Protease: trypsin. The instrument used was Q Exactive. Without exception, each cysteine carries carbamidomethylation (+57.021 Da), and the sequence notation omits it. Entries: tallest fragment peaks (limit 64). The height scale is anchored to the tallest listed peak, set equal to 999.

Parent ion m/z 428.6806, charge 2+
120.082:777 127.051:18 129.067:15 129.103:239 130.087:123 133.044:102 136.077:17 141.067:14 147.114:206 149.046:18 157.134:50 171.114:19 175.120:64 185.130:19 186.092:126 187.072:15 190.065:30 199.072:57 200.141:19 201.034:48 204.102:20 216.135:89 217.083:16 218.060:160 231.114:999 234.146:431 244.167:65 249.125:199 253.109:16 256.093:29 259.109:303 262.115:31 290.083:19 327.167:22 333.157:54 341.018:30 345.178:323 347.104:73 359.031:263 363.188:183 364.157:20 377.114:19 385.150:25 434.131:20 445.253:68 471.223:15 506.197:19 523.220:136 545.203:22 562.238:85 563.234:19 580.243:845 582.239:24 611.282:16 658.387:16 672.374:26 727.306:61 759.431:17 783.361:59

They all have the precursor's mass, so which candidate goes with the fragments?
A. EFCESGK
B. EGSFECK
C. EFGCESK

Option: C; peptide: EFGCESK.

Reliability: high, 99%
Explained peaks:
mz,ion
580.24,y5
120.08,immonium F
234.15,y2
345.18,y3-H2O
259.11,b2-H2O
129.10,y1-H2O
147.11,y1
249.13,a2
363.19,y3
218.06,internal-GC
523.22,y4
130.09,y1-NH3
133.04,immonium C(cam)
216.14,y2-H2O
562.24,y5-H2O
347.10,internal-GCE
727.31,y6
199.07,internal-ES-H2O
262.12,y4++
190.07,internal-GC-CO
364.16,y6++
506.20,y4-NH3
377.11,internal-CES
290.08,internal-CE
217.08,internal-ES
253.11,y4-H2O++